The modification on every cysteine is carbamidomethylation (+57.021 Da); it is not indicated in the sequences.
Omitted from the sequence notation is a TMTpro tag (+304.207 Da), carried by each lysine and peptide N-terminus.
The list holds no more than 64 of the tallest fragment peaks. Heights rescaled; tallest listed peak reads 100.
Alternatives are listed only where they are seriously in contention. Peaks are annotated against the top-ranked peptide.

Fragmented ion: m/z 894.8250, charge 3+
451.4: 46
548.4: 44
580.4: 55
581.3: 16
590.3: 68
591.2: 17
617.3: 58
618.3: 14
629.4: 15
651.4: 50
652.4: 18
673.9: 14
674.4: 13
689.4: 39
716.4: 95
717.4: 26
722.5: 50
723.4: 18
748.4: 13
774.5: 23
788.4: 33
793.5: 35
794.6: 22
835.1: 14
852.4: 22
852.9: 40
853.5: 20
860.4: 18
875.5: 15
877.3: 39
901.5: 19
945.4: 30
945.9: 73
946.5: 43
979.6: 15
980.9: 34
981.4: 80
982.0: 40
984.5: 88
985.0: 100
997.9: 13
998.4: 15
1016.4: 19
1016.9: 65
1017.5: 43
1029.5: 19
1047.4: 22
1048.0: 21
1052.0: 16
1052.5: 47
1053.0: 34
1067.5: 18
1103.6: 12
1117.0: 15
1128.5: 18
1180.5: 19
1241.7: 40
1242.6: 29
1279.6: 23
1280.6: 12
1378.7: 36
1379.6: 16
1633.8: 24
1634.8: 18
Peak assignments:
ion	m/z
y(1)	451.4
y(2)	580.4
y(3)	651.4
y(4)	722.5
y(5)	793.5
y(6)	979.6
b(6)	875.5
b(8)	1103.6
b(11)++	673.9
b(14)++	852.9
b(15)++	945.9
b(16)++	981.4
b(17)++	1016.9
b(18)++	1052.5
b(19)++	1117.0
b(10)-H2O++	629.4
y(2) iso1	581.3
y(3) iso1	652.4
y(4) iso1	723.4
y(5) iso1	794.6
Interpretation: VTEGALDLTAAEDLWAAAEK
Assignment confidence: 0.90
Alternative assignments: none
Mods: only the fixed ones | Chemical formula: C107[13C]14H194N24[15N]4O39 | Calculated monoisotopic mass: 2681.4409 Da | Explained intensity: 34% | Bonds covered: 9 of 19 | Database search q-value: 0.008 | Protein: OmpR/PhoB-type domain-containing protein (KY5_3514, A0A291QA76) | Residues: 121-140 | Residues the ladder does not order: V1-L6, D7-L8, T9-A11, E12-L14

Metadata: Derived from Streptomyces formicae. The sample: material: whole-cell biomass; medium: SFM agar; time: 5 days growth. Digested with trypsin. How were the spectra acquired? On Orbitrap Eclipse, using CID. MS2 resolution: low (0.5 m/z tolerance).